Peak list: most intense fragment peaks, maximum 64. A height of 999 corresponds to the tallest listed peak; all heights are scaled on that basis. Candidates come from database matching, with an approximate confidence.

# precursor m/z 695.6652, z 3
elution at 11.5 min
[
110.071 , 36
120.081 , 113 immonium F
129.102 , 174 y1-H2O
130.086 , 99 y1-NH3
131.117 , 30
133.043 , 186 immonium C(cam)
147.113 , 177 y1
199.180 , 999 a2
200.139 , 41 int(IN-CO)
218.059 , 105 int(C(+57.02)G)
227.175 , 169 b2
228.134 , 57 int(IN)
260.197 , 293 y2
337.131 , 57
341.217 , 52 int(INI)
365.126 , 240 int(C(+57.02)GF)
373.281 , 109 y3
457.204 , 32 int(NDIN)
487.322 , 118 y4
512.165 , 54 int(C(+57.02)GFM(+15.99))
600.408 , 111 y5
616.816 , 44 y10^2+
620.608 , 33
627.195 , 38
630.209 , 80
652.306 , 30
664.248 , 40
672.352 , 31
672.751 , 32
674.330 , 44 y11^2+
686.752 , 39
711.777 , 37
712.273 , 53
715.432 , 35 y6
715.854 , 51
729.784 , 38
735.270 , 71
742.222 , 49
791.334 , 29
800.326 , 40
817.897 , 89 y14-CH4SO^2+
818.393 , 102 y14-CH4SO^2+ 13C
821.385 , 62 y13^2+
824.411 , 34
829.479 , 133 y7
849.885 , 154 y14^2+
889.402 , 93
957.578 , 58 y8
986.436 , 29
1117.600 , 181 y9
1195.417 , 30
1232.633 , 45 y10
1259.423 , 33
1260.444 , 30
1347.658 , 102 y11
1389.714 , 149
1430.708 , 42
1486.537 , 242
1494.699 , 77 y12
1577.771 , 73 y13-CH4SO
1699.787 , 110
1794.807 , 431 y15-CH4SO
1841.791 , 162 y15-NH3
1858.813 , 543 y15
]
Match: LIC(+57.02)GFM(+15.99)DDC(+57.02)KNDINILK
Est. probability: 0.99
PTMs: carbamidomethylation on C3, oxidation on M6 and carbamidomethylation on C9; Calculated monoisotopic mass: 2083.9741 Da; Precursor error: -0.1 ppm; Share of listed intensity explained: 77%; Bonds covered: 15 of 16; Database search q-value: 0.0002; Measured neutral mass: 2083.974 Da; Order not fixed by the main ion series: none

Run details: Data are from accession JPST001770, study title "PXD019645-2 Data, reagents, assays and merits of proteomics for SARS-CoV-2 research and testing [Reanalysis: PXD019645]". Protein cleavage by trypsin. MS/MS acquired on Orbitrap Fusion Lumos.